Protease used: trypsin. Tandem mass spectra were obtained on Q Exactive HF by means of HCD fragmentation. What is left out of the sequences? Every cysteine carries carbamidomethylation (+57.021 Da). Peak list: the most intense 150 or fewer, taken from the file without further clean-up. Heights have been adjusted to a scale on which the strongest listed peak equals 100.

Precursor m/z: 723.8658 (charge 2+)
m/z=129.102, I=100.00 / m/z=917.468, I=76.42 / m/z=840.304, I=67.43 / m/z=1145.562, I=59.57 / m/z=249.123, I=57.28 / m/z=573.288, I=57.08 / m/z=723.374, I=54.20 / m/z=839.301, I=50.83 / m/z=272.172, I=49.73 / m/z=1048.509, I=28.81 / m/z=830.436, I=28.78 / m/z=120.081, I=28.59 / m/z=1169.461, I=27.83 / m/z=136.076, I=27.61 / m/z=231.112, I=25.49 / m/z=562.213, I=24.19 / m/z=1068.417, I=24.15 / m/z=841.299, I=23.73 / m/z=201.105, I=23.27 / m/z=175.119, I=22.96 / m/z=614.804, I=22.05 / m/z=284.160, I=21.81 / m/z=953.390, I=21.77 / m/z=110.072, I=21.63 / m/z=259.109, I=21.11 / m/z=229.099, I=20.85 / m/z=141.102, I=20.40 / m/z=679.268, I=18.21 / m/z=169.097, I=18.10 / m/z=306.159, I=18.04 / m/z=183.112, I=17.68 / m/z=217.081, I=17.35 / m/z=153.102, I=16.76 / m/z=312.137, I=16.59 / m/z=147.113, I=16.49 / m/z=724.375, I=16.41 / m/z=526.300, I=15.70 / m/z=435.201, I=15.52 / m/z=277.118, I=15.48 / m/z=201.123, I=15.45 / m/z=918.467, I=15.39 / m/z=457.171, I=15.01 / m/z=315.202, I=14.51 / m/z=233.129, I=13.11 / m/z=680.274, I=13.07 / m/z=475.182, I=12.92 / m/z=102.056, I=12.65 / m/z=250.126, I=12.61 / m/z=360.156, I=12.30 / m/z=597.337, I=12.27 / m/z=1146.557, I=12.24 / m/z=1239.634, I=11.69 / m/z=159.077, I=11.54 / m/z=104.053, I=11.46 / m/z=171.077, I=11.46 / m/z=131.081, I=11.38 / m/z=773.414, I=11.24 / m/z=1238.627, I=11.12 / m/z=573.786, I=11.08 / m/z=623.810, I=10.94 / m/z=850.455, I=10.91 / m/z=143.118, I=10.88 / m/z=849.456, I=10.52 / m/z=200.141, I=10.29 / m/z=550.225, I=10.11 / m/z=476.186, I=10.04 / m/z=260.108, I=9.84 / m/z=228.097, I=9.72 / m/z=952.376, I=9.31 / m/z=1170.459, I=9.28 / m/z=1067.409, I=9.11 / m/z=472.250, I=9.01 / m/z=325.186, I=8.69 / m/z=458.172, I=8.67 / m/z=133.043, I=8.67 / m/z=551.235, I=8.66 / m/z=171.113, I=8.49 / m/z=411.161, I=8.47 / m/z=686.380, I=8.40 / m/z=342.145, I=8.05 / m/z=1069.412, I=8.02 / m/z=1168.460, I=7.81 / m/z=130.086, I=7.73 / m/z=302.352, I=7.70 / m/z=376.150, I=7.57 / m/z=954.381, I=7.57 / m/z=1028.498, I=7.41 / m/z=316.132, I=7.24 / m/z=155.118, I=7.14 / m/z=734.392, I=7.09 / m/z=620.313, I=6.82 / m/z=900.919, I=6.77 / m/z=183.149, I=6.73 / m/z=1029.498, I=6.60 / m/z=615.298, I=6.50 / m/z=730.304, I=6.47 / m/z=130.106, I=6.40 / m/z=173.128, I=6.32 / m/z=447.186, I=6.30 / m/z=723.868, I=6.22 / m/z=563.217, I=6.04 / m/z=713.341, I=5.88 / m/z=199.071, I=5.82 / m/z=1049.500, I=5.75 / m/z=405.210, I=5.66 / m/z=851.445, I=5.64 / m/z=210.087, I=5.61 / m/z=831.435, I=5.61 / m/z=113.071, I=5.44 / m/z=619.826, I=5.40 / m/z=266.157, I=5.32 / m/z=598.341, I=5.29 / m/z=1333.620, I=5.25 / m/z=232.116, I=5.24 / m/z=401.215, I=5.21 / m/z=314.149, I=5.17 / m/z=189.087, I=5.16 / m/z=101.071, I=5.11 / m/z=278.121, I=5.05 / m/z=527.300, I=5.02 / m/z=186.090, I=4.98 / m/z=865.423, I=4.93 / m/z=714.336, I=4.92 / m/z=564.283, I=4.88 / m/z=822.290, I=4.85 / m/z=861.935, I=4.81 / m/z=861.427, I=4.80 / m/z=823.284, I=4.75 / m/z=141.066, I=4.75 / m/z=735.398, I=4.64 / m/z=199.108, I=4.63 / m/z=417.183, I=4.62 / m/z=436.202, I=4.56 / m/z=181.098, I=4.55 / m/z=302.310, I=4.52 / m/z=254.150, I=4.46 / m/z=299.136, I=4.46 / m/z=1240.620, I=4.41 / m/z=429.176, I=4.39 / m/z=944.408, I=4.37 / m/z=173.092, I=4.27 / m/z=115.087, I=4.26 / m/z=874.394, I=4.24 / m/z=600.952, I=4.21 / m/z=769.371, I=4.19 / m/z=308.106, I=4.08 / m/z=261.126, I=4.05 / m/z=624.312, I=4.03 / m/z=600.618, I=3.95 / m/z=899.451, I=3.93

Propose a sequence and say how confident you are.
ISTPMSGSLTAEPR - 0.99

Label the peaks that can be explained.
imm(E) at 102.056; imm(M) at 104.053; a2+ at 173.128; y1+ at 175.119; b2-H2O+ at 183.112; b2+ at 201.123; y2+ at 272.172; b3-H2O+ at 284.160; int PMS at 316.132; y3+ at 401.215; int STPM at 417.183; y4+ at 472.250; y11-H2O++ at 564.283; y12-H2O++ at 614.804; y12-NH3++ at 615.298; y12++ at 623.810; y12++ M+1 at 624.312; y6+ at 686.380; precursor++ at 723.868; y7+ at 773.414; y8+ at 830.436; y8+ M+1 at 831.435; y9-H2O+ at 899.451; y9+ at 917.468; y9+ M+1 at 918.467; b11-H2O+ at 1028.498; b11-H2O+ M+1 at 1029.498; y10+ at 1048.509; y11+ at 1145.562; y11+ M+1 at 1146.557
Apparently also in the isolation window: EFTDICEDEMR [z=2] - b2+ at 277.118; y2+ at 306.159; y3+ at 435.201; y4+ at 550.225; y5+ at 679.268; y6+ at 839.301; y8+ at 1067.409; y9+ at 1168.460